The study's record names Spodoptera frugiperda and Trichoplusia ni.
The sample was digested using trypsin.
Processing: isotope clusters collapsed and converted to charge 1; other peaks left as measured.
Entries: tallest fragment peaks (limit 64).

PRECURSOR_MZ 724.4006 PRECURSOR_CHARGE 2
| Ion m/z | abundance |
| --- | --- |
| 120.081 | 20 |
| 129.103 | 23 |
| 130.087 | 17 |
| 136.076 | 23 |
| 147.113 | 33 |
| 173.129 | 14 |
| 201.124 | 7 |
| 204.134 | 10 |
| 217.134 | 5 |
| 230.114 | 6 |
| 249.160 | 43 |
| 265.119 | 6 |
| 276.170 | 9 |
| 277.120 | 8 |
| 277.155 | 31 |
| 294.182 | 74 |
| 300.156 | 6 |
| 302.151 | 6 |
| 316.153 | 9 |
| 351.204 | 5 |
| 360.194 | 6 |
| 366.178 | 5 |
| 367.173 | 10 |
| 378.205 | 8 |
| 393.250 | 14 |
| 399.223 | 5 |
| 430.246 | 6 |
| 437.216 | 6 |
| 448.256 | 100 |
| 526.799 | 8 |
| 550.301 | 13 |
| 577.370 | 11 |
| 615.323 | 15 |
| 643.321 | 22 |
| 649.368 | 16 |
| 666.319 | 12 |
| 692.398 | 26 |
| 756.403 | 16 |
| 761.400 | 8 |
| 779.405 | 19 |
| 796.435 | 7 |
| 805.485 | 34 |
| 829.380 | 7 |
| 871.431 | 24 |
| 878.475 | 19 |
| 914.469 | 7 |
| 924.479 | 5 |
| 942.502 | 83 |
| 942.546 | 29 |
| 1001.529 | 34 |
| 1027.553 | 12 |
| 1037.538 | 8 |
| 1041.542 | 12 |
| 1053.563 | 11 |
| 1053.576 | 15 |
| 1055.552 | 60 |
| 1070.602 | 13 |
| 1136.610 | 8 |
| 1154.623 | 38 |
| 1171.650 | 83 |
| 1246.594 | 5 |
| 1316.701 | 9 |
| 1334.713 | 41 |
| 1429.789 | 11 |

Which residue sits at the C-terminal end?
Lysine [K].

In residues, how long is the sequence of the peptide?
The peptide is 12 residues long.

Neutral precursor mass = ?
Neutral mass: 1446.787 Da; formula: (m/z − 1.00728) × 2.

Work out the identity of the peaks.
y1 (147.113), y2 (294.182), y3 (393.250), y5 (577.370), y6 (692.398), y7 (805.485), y8 (942.546), y9 (1070.602), y10 (1171.650), y11 (1334.713), b2 (277.155), b3 (378.205), b5 (643.321), b6 (756.403), b7 (871.431), b9 (1055.552), b10 (1154.623), y1-H2O (129.103), y1-NH3 (130.087), y2-H2O (276.170), y9-NH3 (1053.576), y9-H2O^2 (526.799), y11-H2O (1316.701), b3-H2O (360.194), b9-H2O (1037.538), b10-H2O (1136.610), a2 (249.160), a5 (615.323), a9 (1027.553), internal-TQ (230.114), internal-YT (265.119), internal-LDA (300.156), internal-HLD (366.178), internal-TQH (367.173), internal-DALV (399.223), internal-HLDA (437.216), imm. F (120.081), imm. Y (136.076)

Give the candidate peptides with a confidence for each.
IYTQHLDALVFK
Confidence in the match: 0.99

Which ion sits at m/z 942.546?
The m/z 942.546 peak is y8, meaning the last 8 residues (HLDALVFK), charge 1+.

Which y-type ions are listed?
y1, y2, y3, y5, y6, y7, y8, y9, y10 and y11.

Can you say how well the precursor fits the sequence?
The expected m/z is 724.4008, making the error -0.3 ppm.

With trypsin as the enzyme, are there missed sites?
No.